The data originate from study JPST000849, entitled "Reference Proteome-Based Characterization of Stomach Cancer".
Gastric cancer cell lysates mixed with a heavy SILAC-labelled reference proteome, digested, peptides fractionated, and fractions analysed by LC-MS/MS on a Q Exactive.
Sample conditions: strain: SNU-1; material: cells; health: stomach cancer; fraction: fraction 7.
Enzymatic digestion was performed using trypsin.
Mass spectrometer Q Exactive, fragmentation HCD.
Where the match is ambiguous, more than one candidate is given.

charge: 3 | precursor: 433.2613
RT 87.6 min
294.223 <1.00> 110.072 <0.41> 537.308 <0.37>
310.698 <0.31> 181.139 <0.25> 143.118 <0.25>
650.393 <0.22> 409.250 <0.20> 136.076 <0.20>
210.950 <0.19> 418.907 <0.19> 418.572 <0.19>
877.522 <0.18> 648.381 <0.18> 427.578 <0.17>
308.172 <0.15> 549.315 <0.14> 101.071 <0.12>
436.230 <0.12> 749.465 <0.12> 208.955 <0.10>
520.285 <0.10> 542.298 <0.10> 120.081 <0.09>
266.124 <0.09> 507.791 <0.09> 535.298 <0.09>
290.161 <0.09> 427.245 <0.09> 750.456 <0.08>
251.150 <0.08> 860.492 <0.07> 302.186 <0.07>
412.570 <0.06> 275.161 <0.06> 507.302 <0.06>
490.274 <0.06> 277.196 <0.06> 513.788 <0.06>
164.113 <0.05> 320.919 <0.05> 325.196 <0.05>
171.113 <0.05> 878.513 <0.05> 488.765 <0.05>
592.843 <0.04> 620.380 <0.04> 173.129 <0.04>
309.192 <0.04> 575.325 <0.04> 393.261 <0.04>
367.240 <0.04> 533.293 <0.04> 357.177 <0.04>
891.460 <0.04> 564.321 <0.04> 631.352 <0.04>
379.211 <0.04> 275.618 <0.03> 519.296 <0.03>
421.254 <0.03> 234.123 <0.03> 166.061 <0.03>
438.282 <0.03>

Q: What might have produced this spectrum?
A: LGLHQVLQDLR[Label:13C(6)]
Estimated probability: 99%

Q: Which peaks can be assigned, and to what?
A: y1 at 181.139 | y2 at 294.223 | y3 at 409.250 | y4 at 537.308 | y5 at 650.393 | y6 at 749.465 | y7 at 877.522 | y8^2 at 507.791 | y10^2 at 592.843 | b2 at 171.113 | b4 at 421.254 | b5 at 549.315 | b5^2 at 275.161 | b6 at 648.381 | y1-NH3 at 164.113 | y2-NH3 at 277.196 | y4-H2O at 519.296 | y4-NH3 at 520.285 | y7-NH3 at 860.492 | b6-NH3 at 631.352 | a2 at 143.118 | a4 at 393.261 | internal LH at 251.150 | internal HQ at 266.124 | internal GLH at 308.172 | internal LQD at 357.177 | internal LHQ at 379.211 | internal GLHQ at 436.230 | imm. Q at 101.071 | imm. H at 110.072

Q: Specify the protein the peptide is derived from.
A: Protein diaphanous homolog 1 (DIAPH1, O60610), residues 341 to 351.

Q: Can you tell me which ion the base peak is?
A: m/z 294.223 = y2; the last 2 residues (LR), charge 1+.